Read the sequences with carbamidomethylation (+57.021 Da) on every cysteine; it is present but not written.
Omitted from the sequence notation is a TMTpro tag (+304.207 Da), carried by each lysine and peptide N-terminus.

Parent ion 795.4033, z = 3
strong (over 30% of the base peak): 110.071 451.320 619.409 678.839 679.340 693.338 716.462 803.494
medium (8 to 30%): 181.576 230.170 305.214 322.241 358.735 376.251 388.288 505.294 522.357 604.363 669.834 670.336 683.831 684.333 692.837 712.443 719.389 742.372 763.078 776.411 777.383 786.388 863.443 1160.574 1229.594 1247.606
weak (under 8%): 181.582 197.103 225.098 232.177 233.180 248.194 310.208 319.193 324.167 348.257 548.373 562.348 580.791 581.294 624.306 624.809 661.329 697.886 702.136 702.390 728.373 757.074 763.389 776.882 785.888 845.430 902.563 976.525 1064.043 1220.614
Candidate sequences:
1. AEVDGSLS[+79.9663]DSHVSPPAK, probability 80%
2. AEVDGSLSDS[+79.9663]HVSPPAK, probability 15%
Positional isomers that this scan does not fully resolve.
Protein: ATPase family, AAA domain containing 2B (Atad2b, E9Q166)
Location: 73-89
Organism: Mus musculus
Identified fragments (top candidate): 110.071 [Imm-H], 197.103 [int SH-28], 225.098 [int SH], 305.214 [intact tag], 310.208 [y_3^2+], 324.167 [int SHV], 348.257 [a_1], 358.735 [y_4^2+], 376.251 [b_1], 451.320 [y_1], 505.294 [b_2], 522.357 [y_2], 604.363 [b_3], 619.409 [y_3], 692.837 [b_11-98^2+], 693.338 [b_11-98^2+ 13C], 716.462 [y_4], 719.389 [b_4], 742.372 [b_12-98^2+], 776.411 [b_5], 785.888 [b_13-98^2+], 803.494 [y_5], 845.430 [b_6-18], 863.443 [b_6], 902.563 [y_6], 976.525 [b_7], 1160.574 [b_9-98], 1247.606 [b_10-98]

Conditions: Origin (species): Mus musculus. Conditions of this sample: material: bone marrow-derived macrophages. Proteins were digested with trypsin. Acquisition details: instrument Orbitrap Eclipse, fragmentation HCD.